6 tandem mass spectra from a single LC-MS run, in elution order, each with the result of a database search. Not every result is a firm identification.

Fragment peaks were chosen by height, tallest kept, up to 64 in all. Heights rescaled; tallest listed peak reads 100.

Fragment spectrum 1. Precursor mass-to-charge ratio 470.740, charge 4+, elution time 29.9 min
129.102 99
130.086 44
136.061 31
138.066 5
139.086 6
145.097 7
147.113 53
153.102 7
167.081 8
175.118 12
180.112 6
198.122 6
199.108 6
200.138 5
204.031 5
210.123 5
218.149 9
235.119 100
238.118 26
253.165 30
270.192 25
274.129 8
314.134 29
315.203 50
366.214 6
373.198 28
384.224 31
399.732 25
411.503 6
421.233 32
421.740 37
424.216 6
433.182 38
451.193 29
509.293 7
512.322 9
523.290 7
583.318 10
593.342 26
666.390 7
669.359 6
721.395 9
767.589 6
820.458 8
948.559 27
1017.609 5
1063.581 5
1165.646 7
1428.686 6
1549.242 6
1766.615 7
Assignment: HPTDIRPPEQVKS(ph)PAK (prob. 90%)
Marked peaks:
147.113  y1
218.149  y2
315.203  y3
235.119  b2
451.193  b4
129.102  y1-H2O
130.086  y1-NH3
200.138  y2-H2O
384.224  y4-H3PO4
512.322  y5-H3PO4
666.390  y12-H3PO4²⁺
433.182  b4-H2O
314.134  int(PTD)
583.318  int(PTDIR)

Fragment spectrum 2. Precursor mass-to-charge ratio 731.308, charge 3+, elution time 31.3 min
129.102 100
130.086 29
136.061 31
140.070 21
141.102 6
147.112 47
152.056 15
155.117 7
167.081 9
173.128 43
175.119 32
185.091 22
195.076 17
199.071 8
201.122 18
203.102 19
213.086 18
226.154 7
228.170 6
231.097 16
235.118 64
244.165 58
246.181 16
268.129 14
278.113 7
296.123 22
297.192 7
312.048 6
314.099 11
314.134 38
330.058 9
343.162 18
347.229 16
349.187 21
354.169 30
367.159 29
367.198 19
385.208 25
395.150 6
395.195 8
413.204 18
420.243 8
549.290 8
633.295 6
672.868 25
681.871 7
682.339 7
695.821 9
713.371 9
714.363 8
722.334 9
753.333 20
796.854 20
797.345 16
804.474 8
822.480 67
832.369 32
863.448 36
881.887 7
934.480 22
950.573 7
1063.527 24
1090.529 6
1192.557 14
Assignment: ETTVASDS(ph)EEEAGKEESSVK (prob. 98%)
Marked peaks:
147.112  y1
246.181  y2
420.243  y4
549.290  y5
863.448  y8
934.480  y9
1063.527  y10
1192.557  y11
231.097  b2
129.102  y1-H2O
130.086  y1-NH3
228.170  y2-H2O
695.821  y13-H3PO4²⁺
753.333  y14-H3PO4²⁺
796.854  y15-H3PO4²⁺
832.369  y16-H3PO4²⁺
881.887  y17-H3PO4²⁺
213.086  b2-H2O
314.134  b3-H2O
413.204  b4-H2O
203.102  a2

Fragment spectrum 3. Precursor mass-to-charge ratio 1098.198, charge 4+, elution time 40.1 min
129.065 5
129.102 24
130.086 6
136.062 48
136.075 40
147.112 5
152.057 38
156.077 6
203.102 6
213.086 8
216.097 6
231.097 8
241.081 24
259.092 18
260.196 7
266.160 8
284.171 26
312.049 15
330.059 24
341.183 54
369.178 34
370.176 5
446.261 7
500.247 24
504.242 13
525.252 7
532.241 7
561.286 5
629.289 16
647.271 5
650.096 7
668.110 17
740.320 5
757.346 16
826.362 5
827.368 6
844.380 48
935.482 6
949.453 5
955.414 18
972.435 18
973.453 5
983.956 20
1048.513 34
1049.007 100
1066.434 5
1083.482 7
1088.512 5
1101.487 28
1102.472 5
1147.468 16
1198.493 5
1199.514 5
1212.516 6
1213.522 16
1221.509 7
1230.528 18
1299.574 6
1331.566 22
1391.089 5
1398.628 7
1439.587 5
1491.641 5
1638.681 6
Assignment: (pyro)-QSGLYDGQTHQTVTNC(cam)AQDRES(ph)PDGSYTEEQSQESEHK (prob. 75%) or (pyro)-QSGLYDGQTHQTVT(ph)NC(cam)AQDRESPDGSYTEEQSQESEHK (prob. 10%)
These differ only in where the modification sits.
Marked peaks, assuming the first:
147.112  y1
284.171  y2
500.247  y4
629.289  y5
757.346  y6
844.380  y7
972.435  y8
1101.487  y9
1230.528  y10
1331.566  y11
1638.681  y14
369.178  b4
532.241  b5
647.271  b6
1198.493  b11
1299.574  b12
1398.628  b13
129.102  y1-H2O
130.086  y1-NH3
266.160  y2-H2O
740.320  y6-NH3
370.176  y6-H2O²⁺
826.362  y7-H2O
827.368  y7-NH3
955.414  y8-NH3
1083.482  y9-H2O
1212.516  y10-H2O
1221.509  b22-H3PO4²⁺
1439.587  b26-H2O²⁺
341.183  a4
504.242  a5
203.102  int(TE-CO)
213.086  int(PD)
216.097  int(TN)
231.097  int(TE)
241.081  int(EE-H2O)
259.092  int(EE)
136.075  Imm-Y

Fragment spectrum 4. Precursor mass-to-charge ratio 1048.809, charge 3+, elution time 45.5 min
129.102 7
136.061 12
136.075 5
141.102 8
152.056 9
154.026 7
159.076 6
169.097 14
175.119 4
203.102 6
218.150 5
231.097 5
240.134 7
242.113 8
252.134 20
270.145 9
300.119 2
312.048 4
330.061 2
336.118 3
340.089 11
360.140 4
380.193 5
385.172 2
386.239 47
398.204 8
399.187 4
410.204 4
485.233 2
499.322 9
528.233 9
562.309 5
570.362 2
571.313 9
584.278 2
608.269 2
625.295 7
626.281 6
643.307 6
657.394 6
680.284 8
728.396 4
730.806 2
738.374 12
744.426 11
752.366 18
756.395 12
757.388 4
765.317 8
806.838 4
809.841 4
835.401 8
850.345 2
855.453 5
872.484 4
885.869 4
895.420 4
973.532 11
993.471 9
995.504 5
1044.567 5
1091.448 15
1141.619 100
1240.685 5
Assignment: SAT(ph)PATDGRAT(ph)PATEESTVPATQSSALPAAK (prob. 75%) or S(ph)ATPATDGRAT(ph)PATEESTVPATQSSALPAAK (prob. 5%) or SAT(ph)PATDGRATPAT(ph)EESTVPATQSSALPAAK (prob. 5%)
These differ only in where the modification sits.
Marked peaks, assuming the first:
218.150  y2
386.239  y4
499.322  y5
570.362  y6
657.394  y7
744.426  y8
872.484  y9
973.532  y10
1044.567  y11
1141.619  y12
571.313  y12²⁺
1240.685  y13
159.076  b2
340.089  b3
129.102  y1-H2O
855.453  y9-NH3
562.309  y12-H2O²⁺
242.113  b3-H3PO4
410.204  b5-H3PO4
626.281  b7-H3PO4
1091.448  b11-H3PO4
809.841  b16-H3PO4²⁺
141.102  int(PA-CO)
169.097  int(PA)
203.102  int(TE-CO)
231.097  int(TE)
240.134  int(PAA)
252.134  int(PAT-H2O)
270.145  int(PAT)
360.140  int(TEE)
385.172  int(PATD)
398.204  int(PATQ)
399.187  int(PATE)
485.233  int(PATQS)
528.233  int(PATEE)

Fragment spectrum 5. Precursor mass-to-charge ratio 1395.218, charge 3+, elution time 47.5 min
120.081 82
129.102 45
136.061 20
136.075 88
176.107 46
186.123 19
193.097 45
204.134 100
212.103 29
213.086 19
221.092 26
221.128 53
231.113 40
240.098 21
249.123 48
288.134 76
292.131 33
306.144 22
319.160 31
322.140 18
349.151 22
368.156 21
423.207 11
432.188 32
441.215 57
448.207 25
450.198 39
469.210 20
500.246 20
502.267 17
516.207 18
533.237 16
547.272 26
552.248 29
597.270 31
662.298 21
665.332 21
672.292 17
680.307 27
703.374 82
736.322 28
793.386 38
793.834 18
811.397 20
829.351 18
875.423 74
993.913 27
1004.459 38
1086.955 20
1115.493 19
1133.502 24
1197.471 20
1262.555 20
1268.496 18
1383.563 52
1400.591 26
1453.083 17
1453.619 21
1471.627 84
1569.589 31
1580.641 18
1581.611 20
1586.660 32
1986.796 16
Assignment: FTGYQTIQQQS(ph)SS(ph)ETEGEGGNTADASSEEEGDRVEDGK (prob. 5%) or FTGYQTIQQQS(ph)SSETEGEGGNTADASS(ph)EEEGDRVEDGK (prob. 5%) or FTGYQTIQQQS(ph)SSETEGEGGNTADAS(ph)SEEEGDRVEDGK (prob. 5%) or FTGYQTIQQQS(ph)S(ph)SETEGEGGNTADASSEEEGDRVEDGK (prob. 5%)
These differ only in where the modification sits.
Marked peaks, assuming the first:
204.134  y2
319.160  y3
448.207  y4
547.272  y5
703.374  y6
875.423  y8
1004.459  y9
1133.502  y10
1262.555  y11
249.123  b2
306.144  b3
469.210  b4
597.270  b5
811.397  b7
129.102  y1-H2O
186.123  y2-H2O
1115.493  y10-H2O
231.113  b2-H2O
288.134  b3-H2O
680.307  b6-H2O
793.386  b7-H2O
221.128  a2
441.215  a4
193.097  int(GY-CO)
221.092  int(GY)
292.131  int(YQ)
322.140  int(TGY)
349.151  int(GYQ)
450.198  int(TGYQ)
500.246  int(DRVE)
120.081  Imm-F
136.075  Imm-Y

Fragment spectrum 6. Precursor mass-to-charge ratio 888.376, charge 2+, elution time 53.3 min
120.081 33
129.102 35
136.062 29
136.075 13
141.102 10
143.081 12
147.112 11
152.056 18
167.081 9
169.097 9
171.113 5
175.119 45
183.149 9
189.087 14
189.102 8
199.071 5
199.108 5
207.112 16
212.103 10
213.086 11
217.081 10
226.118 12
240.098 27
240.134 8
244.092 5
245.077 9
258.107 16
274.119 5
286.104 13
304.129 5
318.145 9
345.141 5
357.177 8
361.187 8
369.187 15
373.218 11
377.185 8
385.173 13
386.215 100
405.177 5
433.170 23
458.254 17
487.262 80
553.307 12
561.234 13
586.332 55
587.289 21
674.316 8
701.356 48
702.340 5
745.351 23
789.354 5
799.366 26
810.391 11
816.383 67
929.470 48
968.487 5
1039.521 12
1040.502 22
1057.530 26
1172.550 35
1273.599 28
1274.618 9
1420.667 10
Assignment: TSS(ph)FTDQLDDVTPNR (prob. 98%)
Marked peaks:
175.119  y1
386.215  y3
487.262  y4
586.332  y5
701.356  y6
816.383  y7
929.470  y8
1057.530  y9
1172.550  y10
1273.599  y11
1420.667  y12
189.087  b2
369.187  y3-NH3
1039.521  y9-H2O
1040.502  y9-NH3
745.351  y13-H3PO4²⁺
258.107  b3-H3PO4
405.177  b4-H3PO4
171.113  int(TP-CO)
199.071  int(TD-H2O)
199.108  int(TP)
212.103  int(PN)
217.081  int(TD)
244.092  int(DQ)
345.141  int(TDQ)
357.177  int(DQL)
120.081  Imm-F

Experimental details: Species of origin: Mus musculus. The sample: extract: phosphopeptides (titanium dioxide enrichment). Protease used: trypsin. The data come from Q Exactive.